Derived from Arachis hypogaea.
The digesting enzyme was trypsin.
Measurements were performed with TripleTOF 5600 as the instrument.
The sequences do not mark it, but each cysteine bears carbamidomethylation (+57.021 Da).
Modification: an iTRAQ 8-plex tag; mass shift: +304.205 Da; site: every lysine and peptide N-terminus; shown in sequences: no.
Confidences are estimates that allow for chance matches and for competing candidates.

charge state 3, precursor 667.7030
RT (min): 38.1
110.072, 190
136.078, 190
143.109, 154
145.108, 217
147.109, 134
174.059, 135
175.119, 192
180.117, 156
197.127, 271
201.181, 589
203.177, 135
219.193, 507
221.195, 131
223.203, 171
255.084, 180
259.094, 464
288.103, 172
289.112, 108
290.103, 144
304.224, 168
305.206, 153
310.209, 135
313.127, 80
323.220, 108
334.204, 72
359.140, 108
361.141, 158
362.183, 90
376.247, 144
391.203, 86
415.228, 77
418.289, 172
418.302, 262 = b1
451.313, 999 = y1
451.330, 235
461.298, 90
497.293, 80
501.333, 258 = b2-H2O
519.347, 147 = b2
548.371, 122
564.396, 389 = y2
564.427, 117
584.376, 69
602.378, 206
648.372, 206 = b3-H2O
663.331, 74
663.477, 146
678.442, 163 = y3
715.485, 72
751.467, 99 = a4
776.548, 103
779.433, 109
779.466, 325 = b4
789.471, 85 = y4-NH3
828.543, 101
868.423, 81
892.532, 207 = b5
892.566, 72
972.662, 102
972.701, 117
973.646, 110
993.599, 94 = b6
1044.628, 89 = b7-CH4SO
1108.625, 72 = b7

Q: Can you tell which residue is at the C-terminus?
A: K, lysine.

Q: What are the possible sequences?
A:
* LTM[Oxidation]LLTDSQNIK (very strong)

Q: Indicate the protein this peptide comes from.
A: Lysine--tRNA ligase (Ahy_A01g001534, A0A445ENV4), residues 609 to 620 (not unique: other genes encoding it, 1).